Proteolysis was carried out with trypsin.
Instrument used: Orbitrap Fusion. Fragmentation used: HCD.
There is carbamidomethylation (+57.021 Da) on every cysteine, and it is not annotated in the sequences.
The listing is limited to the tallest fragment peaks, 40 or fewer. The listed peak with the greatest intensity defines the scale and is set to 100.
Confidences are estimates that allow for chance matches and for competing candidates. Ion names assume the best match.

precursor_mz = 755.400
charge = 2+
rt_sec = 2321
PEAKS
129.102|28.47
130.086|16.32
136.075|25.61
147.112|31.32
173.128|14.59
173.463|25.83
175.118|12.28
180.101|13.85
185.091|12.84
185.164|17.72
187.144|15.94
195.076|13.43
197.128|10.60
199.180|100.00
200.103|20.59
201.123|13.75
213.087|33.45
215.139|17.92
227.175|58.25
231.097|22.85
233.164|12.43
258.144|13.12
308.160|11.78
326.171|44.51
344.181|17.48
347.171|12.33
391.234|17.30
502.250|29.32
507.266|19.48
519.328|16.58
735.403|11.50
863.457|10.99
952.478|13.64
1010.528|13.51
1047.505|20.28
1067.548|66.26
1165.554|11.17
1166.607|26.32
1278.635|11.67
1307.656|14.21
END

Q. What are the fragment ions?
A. {"1067.548": "y9", "326.171": "b3-H2O", "213.087": "b2-H2O", "147.112": "y1", "129.102": "y1-H2O", "1166.607": "y10", "231.097": "b2", "344.181": "b3", "391.234": "y3", "519.328": "y4", "130.086": "y1-NH3", "1010.528": "y8", "735.403": "y6", "863.457": "y7"}

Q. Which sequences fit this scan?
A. ETIVGFQTDKPFK
Conf.: 99%
Lower-ranked matches: none in contention

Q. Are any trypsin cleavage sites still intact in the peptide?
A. Missed cleavages: none.

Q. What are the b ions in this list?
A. b2 and b3.

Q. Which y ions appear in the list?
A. y1, y3, y4, y6, y7, y8, y9 and y10.

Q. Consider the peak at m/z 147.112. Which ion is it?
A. m/z 147.112 is y1: the last residue (K), charge 1+.